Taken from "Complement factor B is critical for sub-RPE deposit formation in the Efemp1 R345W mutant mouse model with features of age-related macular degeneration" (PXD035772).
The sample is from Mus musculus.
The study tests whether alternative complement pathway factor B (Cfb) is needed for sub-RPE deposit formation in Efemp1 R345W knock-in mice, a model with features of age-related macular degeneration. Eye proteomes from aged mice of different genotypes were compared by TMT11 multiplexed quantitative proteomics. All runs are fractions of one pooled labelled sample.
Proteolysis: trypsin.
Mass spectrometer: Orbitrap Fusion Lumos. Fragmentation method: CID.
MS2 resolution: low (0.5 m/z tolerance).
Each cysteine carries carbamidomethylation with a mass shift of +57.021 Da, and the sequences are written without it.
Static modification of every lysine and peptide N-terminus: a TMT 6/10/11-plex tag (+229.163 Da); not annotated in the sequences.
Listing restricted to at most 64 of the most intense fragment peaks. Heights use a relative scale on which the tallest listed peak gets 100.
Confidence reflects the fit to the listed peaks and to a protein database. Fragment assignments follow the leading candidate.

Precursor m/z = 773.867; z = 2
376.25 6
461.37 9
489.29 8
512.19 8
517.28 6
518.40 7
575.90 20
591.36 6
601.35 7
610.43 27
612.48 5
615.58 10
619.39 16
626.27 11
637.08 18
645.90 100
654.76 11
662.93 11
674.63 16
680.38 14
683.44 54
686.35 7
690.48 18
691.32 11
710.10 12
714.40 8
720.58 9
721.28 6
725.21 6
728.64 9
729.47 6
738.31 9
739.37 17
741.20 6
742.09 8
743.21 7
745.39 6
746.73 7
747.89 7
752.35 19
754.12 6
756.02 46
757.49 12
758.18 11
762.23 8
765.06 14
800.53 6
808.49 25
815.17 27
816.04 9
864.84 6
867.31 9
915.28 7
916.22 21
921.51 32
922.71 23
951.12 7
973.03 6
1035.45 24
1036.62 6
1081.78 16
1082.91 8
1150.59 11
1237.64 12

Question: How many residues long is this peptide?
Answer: It has 12 residues.

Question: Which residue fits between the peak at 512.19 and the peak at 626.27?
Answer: They sit 114.08 apart, and that matches asparagine (N) (residue mass 114.04).

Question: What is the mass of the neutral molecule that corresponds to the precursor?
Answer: Take the m/z, subtract 1.00728, multiply what remains by 2, and you get 1545.719 Da.

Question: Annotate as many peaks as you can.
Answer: 512.19 y5 | 626.27 y6 | 739.37 y7 | 867.31 y8 | 517.28 b3 | 680.38 b4 | 808.49 b5 | 921.51 b6 | 1035.45 b7 | 1150.59 b8 | 1237.64 b9 | 721.28 y7-H2O | 489.29 a3 | 765.06 precursor-H2O++ | 1036.62 b7 isotope

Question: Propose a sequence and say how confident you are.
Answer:
#1 ASEYQLNDSAGY (confidence 99%)

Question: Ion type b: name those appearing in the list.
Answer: b3, b4, b5, b6, b7, b8 and b9.

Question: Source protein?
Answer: Guanine nucleotide-binding protein G(t) subunit alpha-1 (Gnat1, P20612), residues 139 to 150.